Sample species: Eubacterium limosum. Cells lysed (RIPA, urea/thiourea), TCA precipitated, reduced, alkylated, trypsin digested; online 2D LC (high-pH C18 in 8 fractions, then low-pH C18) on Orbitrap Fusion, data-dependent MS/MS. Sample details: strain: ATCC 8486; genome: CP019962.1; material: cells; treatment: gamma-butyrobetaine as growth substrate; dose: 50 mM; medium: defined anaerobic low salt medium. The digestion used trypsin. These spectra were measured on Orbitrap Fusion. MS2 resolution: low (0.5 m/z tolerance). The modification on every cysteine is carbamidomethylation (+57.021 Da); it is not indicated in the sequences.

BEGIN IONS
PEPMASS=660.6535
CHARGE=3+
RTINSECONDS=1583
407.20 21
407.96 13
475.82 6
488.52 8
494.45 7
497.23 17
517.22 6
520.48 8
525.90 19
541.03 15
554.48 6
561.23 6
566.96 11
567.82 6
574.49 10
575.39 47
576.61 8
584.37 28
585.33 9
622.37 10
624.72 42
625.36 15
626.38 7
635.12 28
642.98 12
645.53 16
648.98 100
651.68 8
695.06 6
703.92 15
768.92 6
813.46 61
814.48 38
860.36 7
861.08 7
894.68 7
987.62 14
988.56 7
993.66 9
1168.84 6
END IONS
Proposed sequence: TSHGNSFYVSSPAAAEIGGK
Assignment confidence: near certain
Modifications: none | Precursor mass error: +0.1 ppm | Matched intensity: 46% | Bond coverage: 8 of 19 | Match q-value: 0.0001 | Protein: Adhesin domain-containing protein (B2M23_05610, A0AAC9QSR7) | Measured neutral mass: 1978.939 Da
Assigned peaks:
- 574.49: y6
- 645.53: y7
- 813.46: y9
- 987.62: y11
- 494.45: y11^2
- 625.36: y13^2
- 497.23: b5
- 894.68: b8
- 993.66: b9
- 541.03: b10^2
- 703.92: b14^2
- 575.39: b11-H2O^2
- 695.06: b14-H2O^2
- 584.37: b6 or b11^2
- 814.48: y9+i
- 988.56: y11+i